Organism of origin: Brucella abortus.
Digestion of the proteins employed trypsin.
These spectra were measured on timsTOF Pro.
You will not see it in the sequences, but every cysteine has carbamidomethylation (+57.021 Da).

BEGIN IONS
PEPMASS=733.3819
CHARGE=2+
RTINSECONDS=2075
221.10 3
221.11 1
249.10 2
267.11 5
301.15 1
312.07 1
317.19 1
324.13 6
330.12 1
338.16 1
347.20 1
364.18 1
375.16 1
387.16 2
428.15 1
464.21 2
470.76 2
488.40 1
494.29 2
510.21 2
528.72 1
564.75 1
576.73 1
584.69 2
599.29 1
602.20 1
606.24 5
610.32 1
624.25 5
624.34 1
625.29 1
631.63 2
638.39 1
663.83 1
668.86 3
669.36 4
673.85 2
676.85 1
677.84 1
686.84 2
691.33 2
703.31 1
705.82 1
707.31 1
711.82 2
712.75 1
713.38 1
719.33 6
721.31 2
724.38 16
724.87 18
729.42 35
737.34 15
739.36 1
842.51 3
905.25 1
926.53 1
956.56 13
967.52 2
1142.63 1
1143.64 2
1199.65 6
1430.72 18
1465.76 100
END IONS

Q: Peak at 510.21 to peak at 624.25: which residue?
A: Spacing 114.04 -> asparagine (N), residue mass 114.04.

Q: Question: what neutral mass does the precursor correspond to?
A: 1464.749 Da, from (m/z − 1.00728) × 2.

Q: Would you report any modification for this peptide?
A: None to report.

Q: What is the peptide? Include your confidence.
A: EHGWNIPLATTAR, probability 0.99

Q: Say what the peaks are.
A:
mz,ion
347.20,y3
729.42,y7
842.51,y8
956.56,y9
1142.63,y10
1199.65,y11
668.86,y12^2
267.11,b2
324.13,b3
510.21,b4
624.25,b5
737.34,b6
249.10,b2-H2O
606.24,b5-H2O
719.33,b6-H2O
724.38,parent-H2O^2
724.87,parent-NH3^2
1465.76,parent
669.36,y12^2+i

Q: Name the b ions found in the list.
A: b2, b3, b4, b5 and b6.